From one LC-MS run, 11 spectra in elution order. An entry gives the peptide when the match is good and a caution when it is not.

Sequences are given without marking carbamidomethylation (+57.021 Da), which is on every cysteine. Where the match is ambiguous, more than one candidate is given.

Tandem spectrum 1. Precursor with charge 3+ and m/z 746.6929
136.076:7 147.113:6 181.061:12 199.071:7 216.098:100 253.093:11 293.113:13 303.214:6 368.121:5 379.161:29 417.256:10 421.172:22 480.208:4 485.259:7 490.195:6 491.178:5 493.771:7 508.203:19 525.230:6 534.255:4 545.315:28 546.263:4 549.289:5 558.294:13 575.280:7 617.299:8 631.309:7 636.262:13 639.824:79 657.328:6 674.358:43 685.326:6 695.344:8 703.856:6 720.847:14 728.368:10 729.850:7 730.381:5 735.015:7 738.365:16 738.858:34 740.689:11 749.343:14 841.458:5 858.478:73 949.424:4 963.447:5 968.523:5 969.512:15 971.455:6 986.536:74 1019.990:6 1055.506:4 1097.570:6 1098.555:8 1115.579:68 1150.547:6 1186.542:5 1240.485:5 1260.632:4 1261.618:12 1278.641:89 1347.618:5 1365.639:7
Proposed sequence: QAISIRDHMNTSAQGHSQEK
Confidence: 0.90
Theoretical neutral mass: 2237.0607 Da
Share of listed intensity explained: 5%
Peaks accounted for: y1 (147.113); y6 (685.326); y9 (971.455); y11 (1186.542); y17(2+) (963.447); y18(2+) (1019.990); y19(2+) (1055.506); b10-17(2+) (575.280); prec-18(3+) (740.689)
Likely interfering peptide: SQYEQLAEQNRK (2+, m/z 747.37): b2 (216.098); y2 (303.214); b3 (379.161); y3 (417.256); b4 (508.203); y4 (545.315); b5 (636.262); y5 (674.358); b6 (749.343); y7 (858.478); b8 (949.424); y8 (986.536); y9 (1115.579); y10 (1278.641)

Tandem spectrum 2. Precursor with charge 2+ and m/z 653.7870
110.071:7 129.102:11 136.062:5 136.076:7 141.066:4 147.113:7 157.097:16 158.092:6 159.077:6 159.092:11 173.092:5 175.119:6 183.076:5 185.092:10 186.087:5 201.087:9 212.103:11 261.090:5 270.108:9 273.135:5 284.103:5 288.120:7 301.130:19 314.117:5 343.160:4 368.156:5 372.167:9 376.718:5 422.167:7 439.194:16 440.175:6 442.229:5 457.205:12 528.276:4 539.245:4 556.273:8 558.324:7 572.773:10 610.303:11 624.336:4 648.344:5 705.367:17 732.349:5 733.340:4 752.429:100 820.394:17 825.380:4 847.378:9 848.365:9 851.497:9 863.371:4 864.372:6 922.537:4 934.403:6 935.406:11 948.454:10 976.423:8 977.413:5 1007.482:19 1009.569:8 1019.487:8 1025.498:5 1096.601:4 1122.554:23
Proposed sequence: no confident match
Seems to contain ions of: NPSSAVPPPAGSVK (2+, m/z 654.35): y1 (147.113); b2 (212.103); b5 (457.205); b6 (556.273); y6 (558.324); y8 (752.429); y9 (851.497); y10 (922.537); y11 (1009.569); y12 (1096.601)

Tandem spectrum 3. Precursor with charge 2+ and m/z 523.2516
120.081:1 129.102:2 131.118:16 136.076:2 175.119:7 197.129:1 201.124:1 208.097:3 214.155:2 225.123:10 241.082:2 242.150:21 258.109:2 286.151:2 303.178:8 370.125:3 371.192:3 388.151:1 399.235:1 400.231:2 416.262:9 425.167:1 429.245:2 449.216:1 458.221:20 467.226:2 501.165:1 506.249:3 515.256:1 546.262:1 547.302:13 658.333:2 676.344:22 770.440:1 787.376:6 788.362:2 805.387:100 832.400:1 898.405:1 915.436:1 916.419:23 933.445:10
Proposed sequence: no peptide assigned
Seems to contain ions of: LQEEMLQR (2+, m/z 523.77): y1 (175.119); b2 (242.150); y2 (303.178); b3 (371.192); y3 (416.262); y4 (547.302); y5 (676.344); y6 (805.387); y7 (933.445)

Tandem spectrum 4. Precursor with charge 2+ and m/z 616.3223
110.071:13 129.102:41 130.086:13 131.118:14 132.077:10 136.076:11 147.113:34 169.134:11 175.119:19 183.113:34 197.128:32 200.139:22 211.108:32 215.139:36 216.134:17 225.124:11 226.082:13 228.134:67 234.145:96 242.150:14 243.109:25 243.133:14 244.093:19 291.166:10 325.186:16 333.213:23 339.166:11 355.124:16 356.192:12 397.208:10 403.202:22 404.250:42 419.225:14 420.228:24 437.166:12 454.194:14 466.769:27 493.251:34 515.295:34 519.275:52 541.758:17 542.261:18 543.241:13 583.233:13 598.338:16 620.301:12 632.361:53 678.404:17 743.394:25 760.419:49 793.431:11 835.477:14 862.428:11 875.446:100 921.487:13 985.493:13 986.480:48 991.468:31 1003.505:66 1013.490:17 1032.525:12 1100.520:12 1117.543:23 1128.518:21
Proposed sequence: LNQDQLDAVSK picked at isotope +1
Confidence: 0.90
Theoretical neutral mass: 1229.6252 Da
Share of listed intensity explained: 60%
Peaks accounted for: y1 (147.113); y2 (234.145); y3 (333.213); y4 (404.250); y5 (519.275); y6 (632.361); y7 (760.419); y8 (875.446); y9 (1003.505); y10 (1117.543); b2 (228.134); b3 (356.192); y1-18 (129.102); y1-17 (130.086); y2-18 (216.134); y7-17 (743.394); y9-18 (985.493); y9-17 (986.480); y9-18(2+) (493.251); y10-17 (1100.520); b2-17 (211.108); b3-17 (339.166); b4-17 (454.194); a2 (200.139); internal QL (242.150); internal NQ (243.109); internal QD (244.093)

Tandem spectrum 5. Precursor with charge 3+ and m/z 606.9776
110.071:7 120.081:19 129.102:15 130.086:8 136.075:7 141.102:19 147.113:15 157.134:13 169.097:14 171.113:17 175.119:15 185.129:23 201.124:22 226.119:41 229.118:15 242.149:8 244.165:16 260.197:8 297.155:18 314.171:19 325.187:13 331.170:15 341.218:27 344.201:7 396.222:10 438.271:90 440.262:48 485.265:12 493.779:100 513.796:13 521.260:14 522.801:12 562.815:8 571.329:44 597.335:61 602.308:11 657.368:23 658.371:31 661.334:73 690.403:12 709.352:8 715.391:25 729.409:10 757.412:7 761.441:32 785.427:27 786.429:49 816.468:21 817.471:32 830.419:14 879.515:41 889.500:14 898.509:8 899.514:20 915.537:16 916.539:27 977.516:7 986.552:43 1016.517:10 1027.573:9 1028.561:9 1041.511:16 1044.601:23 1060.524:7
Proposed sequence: RIQM[Oxidation]GIDQTVPLM[Oxidation]ER
Confidence: 0.90
Theoretical neutral mass: 1817.9128 Da
Share of listed intensity explained: 17%
Peaks accounted for: y1 (175.119); y5 (661.334); y5(2+) (331.170); b5 (602.308); b6 (715.391); b7 (830.419); y5-64 (597.335); b9-18 (1041.511); b9-18(2+) (521.260)
Likely interfering peptide: APQVYTIPPPK (2+, m/z 605.85): y1 (147.113); b2 (169.097); y2 (244.165); b3 (297.155); y3 (341.218); b4 (396.222); y4 (438.271)

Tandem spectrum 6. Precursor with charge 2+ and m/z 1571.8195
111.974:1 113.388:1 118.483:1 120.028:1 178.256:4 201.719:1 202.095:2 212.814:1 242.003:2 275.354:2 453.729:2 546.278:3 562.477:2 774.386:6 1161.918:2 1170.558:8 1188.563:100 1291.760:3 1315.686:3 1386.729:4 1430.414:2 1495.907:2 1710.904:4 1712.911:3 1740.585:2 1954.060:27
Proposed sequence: unknown

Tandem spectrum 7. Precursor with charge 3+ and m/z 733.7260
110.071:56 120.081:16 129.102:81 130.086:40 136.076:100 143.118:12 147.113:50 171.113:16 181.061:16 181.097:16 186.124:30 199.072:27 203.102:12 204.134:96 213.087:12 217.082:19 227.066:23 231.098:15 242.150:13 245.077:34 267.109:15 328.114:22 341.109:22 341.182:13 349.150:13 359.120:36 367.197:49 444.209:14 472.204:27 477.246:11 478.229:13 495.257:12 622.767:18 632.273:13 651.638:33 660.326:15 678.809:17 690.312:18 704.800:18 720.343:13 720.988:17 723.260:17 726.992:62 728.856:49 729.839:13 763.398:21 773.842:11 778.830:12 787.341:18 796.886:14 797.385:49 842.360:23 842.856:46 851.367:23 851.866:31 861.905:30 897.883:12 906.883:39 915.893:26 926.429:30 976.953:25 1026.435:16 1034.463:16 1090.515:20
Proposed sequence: unassigned

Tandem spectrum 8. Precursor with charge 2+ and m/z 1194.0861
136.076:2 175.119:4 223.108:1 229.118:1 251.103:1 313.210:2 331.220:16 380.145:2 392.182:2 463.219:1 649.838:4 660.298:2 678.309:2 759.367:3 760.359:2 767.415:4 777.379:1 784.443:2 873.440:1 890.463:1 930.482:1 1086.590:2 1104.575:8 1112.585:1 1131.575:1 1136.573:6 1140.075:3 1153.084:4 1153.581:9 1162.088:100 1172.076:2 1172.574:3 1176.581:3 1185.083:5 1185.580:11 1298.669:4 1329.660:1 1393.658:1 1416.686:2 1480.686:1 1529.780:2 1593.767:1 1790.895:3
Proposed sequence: not identified

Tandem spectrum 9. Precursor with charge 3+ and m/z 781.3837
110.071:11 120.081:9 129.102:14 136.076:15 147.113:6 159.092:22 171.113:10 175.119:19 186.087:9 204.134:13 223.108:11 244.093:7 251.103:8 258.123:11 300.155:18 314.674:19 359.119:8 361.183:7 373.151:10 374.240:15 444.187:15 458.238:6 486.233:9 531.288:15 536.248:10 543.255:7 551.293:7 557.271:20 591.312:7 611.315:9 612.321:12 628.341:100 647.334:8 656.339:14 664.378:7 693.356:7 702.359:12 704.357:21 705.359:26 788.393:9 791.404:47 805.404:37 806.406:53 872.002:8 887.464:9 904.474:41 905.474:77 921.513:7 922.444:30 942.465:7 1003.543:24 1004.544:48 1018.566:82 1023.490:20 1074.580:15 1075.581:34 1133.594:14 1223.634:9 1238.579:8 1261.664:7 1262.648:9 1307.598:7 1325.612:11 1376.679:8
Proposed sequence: none found
Seems to contain ions of: LGEWAVVTGGTDGIGK (2+, m/z 780.41): y1 (147.113); b2 (171.113); y2 (204.134); b3 (300.155); y4 (374.240); b4 (486.233); b5 (557.271); y7 (647.334); b6 (656.339); y8 (704.357); y9 (805.404); y10 (904.474); y11 (1003.543); y12 (1074.580)

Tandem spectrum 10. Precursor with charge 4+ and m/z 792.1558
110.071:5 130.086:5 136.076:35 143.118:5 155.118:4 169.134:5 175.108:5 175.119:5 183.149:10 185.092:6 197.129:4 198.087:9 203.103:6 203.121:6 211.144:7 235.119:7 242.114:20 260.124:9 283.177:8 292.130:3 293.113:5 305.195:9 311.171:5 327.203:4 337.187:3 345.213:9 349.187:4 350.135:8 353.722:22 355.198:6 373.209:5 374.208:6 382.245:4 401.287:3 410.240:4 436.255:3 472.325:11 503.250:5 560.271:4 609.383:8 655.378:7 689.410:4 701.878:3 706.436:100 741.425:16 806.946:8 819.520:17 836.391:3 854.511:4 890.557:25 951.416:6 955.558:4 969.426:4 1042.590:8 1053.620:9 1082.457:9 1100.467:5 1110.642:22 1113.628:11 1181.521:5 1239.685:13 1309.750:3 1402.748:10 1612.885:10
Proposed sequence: unassigned

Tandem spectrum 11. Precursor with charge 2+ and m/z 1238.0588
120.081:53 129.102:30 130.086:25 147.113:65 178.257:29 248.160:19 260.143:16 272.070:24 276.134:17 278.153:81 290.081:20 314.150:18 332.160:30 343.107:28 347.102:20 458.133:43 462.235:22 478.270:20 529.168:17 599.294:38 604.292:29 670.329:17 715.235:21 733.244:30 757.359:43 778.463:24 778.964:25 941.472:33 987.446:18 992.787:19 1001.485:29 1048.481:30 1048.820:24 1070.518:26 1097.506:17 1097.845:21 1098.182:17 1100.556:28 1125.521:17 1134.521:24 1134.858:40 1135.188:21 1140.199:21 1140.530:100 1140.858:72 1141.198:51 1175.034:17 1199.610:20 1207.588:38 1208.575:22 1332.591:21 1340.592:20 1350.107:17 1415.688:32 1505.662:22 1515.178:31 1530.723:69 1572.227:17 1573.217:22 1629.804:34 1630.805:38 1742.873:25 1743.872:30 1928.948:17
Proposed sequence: ECADAGELVDSEVVMLSAHWEK
Confidence: 0.99
Theoretical neutral mass: 2474.1094 Da
Share of listed intensity explained: 40%
Peaks accounted for: y1 (147.113); y3 (462.235); y4 (599.294); y5 (670.329); y6 (757.359); y8 (1001.485); y9 (1100.556); y10 (1199.610); y12 (1415.688); y13 (1530.723); y14 (1629.804); y15 (1742.873); y17 (1928.948); b2 (290.081); b7 (733.244); y1-18 (129.102); y1-17 (130.086); b2-18 (272.070); b3-18 (343.107); b4-18 (458.133); b5-18 (529.168); b7-18 (715.235); internal CAD (347.102); y14 M+1 (1630.805); y15 M+1 (1743.872)

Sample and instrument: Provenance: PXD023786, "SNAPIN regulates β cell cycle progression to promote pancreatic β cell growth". The sample is from Mus musculus. Sample details: strain: Min6; material: pancreatic beta cell line cells; treatment: anti-Flag pull-down; extract: Flag immunoprecipitation eluate. Enzyme used for proteolysis: trypsin. Data were collected with HCD fragmentation on Orbitrap Fusion Lumos.